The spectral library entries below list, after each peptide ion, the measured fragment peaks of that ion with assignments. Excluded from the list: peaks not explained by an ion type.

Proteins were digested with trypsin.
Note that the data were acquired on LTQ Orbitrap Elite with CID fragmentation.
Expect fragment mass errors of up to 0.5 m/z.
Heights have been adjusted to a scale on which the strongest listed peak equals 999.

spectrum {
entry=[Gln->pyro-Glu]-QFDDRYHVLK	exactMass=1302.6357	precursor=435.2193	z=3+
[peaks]
{231.1, 311} = a2
{259.1, 132} = b2
{359.3, 258} = y3
{408.5, 420} = y6^2
{465.9, 623} = y7^2
{473.4, 999} = b7^2
{522.7, 390} = b8^2
{523.4, 620} = y8^2
}
Assignment confidence: 99%

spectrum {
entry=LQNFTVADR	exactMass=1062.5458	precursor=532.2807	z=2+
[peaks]
{225.1, 91} = b2-NH3
{242.1, 284} = b2
{356.2, 103} = b3
{361.2, 160} = y3
{460.3, 174} = y4
{467.0, 134} = y8-H2O^2
{486.2, 53} = b4-NH3
{503.3, 115} = b4
{561.3, 389} = y5
{562.4, 67} = y5 M+1
{708.3, 244} = y6
{709.4, 69} = y6 M+1
{805.5, 78} = y7-NH3
{822.4, 999} = y7
{823.4, 227} = y7 M+1
{933.6, 57} = y8-NH3
}
Assignment confidence: 99%